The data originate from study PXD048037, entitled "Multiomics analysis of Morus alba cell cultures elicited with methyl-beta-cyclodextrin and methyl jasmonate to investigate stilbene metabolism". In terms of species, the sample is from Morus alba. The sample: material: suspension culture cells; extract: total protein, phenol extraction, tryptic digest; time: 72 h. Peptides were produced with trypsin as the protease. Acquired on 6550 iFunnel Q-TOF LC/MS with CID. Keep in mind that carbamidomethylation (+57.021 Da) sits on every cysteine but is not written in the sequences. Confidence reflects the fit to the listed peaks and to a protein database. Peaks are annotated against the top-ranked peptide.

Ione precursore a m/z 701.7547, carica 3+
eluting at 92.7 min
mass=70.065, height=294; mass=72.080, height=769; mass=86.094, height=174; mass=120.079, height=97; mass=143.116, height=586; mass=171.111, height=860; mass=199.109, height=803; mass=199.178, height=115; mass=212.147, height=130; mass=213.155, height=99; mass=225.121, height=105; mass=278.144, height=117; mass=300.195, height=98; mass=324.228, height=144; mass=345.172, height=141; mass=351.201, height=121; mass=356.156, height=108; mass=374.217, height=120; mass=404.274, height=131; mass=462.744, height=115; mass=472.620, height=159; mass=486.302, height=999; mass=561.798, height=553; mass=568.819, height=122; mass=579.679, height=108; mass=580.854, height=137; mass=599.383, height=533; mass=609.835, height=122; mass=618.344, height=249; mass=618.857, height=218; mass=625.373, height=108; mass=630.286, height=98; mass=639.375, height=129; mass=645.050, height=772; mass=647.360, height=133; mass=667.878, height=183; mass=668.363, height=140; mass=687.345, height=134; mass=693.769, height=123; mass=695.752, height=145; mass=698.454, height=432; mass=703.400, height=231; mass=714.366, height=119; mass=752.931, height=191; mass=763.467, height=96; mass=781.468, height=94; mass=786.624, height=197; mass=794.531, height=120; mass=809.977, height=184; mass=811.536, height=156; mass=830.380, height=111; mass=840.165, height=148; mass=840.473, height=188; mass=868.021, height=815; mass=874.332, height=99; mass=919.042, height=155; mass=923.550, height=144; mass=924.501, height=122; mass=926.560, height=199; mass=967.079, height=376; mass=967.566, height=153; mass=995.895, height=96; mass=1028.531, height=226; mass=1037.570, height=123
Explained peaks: imm P 70.065, imm V 72.080, imm L/I 86.094, a2 143.116, b2 171.111, y5 2+ 300.195, int. PLL 324.228, b4-H2O 351.201, y4 486.302, y5 599.383, y17 3+ 645.050, precursor-H2O 3+ 695.752, y6 698.454, b13 2+ 703.400, b14 2+ 752.931, y7 811.536, y15 2+ 868.021, y8 926.560, y17 2+ 967.079
Best hit: VAPTPLLKDELDIVIPTIR
Reliability: very likely
Modified residues: none | Formula: C97H167N23O28 | Source protein: UDP-arabinopyranose mutase (L484_007366, W9QXM6) | Location: 6-24 | Measured neutral mass: 2102.242 Da | Order not shown by the fragments: V1-A2, P3-T4, P5-L11, P16-R19